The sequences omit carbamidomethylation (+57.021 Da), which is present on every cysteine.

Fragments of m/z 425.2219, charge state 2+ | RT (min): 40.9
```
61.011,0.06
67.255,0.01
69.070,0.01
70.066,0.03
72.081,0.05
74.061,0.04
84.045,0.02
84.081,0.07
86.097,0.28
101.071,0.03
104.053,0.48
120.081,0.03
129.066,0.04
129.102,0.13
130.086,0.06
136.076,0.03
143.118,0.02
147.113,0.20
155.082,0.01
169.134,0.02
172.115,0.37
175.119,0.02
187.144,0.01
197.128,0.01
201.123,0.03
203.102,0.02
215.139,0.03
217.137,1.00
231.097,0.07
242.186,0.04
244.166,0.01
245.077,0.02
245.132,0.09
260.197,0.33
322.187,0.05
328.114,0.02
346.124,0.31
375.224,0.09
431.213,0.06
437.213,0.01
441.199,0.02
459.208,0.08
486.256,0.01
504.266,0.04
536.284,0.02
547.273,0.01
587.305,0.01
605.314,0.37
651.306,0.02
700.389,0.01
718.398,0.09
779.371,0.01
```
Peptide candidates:
1. MITEDIK (0.99)
Calculated monoisotopic mass: 848.4314 Da
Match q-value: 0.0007
Protein: Putative beta-hydroxyacyl-(Acyl-carrier-protein) dehydratase (PBR_1717, D8DVZ6)
Observed mass: 848.429 Da
Identified fragments: 74.06 imm T; 84.05 imm E-18; 84.08 imm K-17; 86.10 imm L/I; 104.05 imm M; 129.10 y1-18; 130.09 y1-17; 147.11 y1; 187.14 internal-IT-28; 197.13 internal-IT-18; 203.10 internal-TE-28; 215.14 internal-IT; 217.14 a2; 231.10 internal-TE; 242.19 y2-18; 245.08 internal-ED; 245.13 b2; 260.20 y2; 328.11 internal-TED-18; 346.12 internal-TED; 375.22 y3; 459.21 internal-ITED; 486.26 y4-18; 504.27 y4; 587.31 y5-18; 605.31 y5; 700.39 y6-18; 718.40 y6
Probable co-eluting peptide: AGADVDFR (2+), giving 129.07 b2; 175.12 y1; 322.19 y2; 437.21 y3; 536.28 y4; 651.31 y5; 779.37 y7

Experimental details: Sample origin: Segatella baroniae B14. Sample conditions: strain: B14; material: cells; medium: M2-B. Cleavage enzyme: trypsin. Mass spectrometer Q Exactive HF, fragmentation HCD.